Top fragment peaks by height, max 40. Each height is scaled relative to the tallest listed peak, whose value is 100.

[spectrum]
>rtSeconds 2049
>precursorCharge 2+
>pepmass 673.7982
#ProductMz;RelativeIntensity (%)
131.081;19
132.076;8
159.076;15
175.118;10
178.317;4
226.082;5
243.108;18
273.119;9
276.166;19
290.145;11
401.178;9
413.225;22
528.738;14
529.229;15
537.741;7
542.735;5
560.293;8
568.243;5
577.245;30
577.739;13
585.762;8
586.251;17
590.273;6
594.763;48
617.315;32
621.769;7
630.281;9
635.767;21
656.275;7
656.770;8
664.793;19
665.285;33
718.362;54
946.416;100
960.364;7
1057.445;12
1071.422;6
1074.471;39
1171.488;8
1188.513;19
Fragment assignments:
175.118: y1
276.166: y2
413.225: y3
560.293: y4
617.315: y5
718.362: y6
946.416: y7
1074.471: y8
537.741: y8++
1188.513: y9
594.763: y9++
630.281: y10++
159.076: b2
273.119: b3
401.178: b4
1071.422: b9
1057.445: y8-NH3
528.738: y8-H2O++
529.229: y8-NH3++
1171.488: y9-NH3
585.762: y9-H2O++
586.251: y9-NH3++
621.769: y10-NH3++
577.739: b10-H2O++
131.081: a2
664.793: precursor-H2O++
665.285: precursor-NH3++
243.108: internal-NQ
Potential peptides:
* SANQC(+125.05)TGFHTR (99%)
Molecular formula: C55H83N19O19S | Error: -1.1 ppm | Explained intensity: 83% | Bonds covered: 10 of 10 | Measured neutral mass: 1345.582 Da

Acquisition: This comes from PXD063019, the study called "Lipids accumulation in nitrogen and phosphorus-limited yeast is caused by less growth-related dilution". Organisms in this study: Yarrowia lipolytica and Rhodotorula toruloides. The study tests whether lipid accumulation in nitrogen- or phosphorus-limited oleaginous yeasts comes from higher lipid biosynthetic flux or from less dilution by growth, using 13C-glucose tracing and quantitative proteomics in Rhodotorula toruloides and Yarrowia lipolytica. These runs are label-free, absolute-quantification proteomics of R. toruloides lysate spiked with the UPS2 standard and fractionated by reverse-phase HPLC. Experimental condition: strain: IFO0880; material: cells; method: label-free data-dependent acquisition, Orbitrap Fusion Lumos. Cleaved with trypsin. The experiment used HCD for fragmentation.